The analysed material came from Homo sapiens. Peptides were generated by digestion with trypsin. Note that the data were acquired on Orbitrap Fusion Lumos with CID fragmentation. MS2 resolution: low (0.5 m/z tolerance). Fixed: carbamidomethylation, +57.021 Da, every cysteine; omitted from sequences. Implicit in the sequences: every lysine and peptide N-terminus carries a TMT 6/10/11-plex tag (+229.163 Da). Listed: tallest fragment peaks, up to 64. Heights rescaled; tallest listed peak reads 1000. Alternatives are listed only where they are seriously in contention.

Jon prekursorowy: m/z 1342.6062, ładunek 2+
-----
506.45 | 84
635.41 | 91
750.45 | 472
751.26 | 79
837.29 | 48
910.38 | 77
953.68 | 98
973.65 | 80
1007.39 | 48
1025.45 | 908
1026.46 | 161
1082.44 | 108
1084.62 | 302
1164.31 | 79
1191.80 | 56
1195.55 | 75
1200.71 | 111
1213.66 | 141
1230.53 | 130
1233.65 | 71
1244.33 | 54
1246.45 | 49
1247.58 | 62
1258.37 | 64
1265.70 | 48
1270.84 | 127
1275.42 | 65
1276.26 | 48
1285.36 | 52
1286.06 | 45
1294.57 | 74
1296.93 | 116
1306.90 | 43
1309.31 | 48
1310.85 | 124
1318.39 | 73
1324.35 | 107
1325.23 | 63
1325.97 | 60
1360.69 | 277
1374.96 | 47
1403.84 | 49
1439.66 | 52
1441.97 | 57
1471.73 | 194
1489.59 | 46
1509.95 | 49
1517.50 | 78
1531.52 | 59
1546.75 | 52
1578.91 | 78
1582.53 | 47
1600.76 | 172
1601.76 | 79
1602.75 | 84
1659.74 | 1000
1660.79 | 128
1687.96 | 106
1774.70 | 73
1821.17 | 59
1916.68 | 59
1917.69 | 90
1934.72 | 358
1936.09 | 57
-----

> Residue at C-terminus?
Arginine [R].

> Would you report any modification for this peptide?
Nope.

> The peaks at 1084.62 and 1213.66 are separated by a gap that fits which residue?
The difference is 129.04, which corresponds to glutamate (E), residue mass 129.04.

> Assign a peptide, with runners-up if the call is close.
* IYEDCDGLEFESSCSFIDLR, probability 0.99

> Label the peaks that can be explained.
[(1084.62, "y9"), (1213.66, "y10 +E"), (1360.69, "y11 +F"), (1489.59, "y12 +E"), (1659.74, "y14 +GL"), (506.45, "b2 +IY"), (635.41, "b3 +E"), (1025.45, "b6 +DCD"), (1082.44, "b7 +G"), (1324.35, "b9 +LE"), (1471.73, "b10 +F"), (1600.76, "b11 +E"), (1687.96, "b12 +S"), (1007.39, "b6-H2O"), (750.45, "y6 or b4"), (1934.72, "y16 or b14"), (1026.46, "b6 13C"), (1325.23, "b9 13C"), (1601.76, "b11 13C"), (1660.79, "y14 13C")]